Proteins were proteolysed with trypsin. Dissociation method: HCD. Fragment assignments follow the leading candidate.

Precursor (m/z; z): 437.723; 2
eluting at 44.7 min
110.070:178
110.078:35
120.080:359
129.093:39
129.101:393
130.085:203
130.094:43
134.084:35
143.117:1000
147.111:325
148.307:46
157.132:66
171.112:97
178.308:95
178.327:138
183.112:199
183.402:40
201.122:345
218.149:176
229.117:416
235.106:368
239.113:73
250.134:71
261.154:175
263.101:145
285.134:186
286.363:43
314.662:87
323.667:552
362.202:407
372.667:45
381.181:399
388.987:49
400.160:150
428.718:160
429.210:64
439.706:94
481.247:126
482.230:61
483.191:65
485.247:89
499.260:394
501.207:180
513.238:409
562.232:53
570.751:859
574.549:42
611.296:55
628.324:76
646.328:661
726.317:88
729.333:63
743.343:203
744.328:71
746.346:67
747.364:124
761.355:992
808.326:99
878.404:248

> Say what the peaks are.
y1 +K at 147.111, y2 +N at 261.154, y3 +T at 362.202, y4 +H at 499.260, y4 2+ at 250.134, y5 +F at 646.328, y5 2+ at 323.667, y6 +D at 761.355, y6 2+ at 381.181, b2 +LD at 229.117, b4 +FH at 513.238, y1-H2O at 129.101, y1-NH3 at 130.085, y4-H2O at 481.247, y4-NH3 at 482.230, y5-H2O at 628.324, y5-H2O 2+ at 314.662, y6-H2O at 743.343, y6-NH3 at 744.328, y6-NH3 2+ at 372.667, a2 at 201.122, a4 at 485.247, precursor-H2O 2+ at 428.718, precursor-NH3 2+ at 429.210, int. DF-CO at 235.106, int. HT at 239.113, int. DF at 263.101, int. FH at 285.134, int. DFH at 400.160, int. DFHT at 501.207, immonium H at 110.070, immonium F at 120.080

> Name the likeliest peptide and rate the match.
LDFHTNK
Confidence: almost certain, 99%

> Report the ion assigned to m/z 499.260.
The peak at m/z 499.260 is y4: the last 4 residues (HTNK), charge 1+.

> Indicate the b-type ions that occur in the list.
b2 and b4.

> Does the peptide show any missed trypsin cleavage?
None.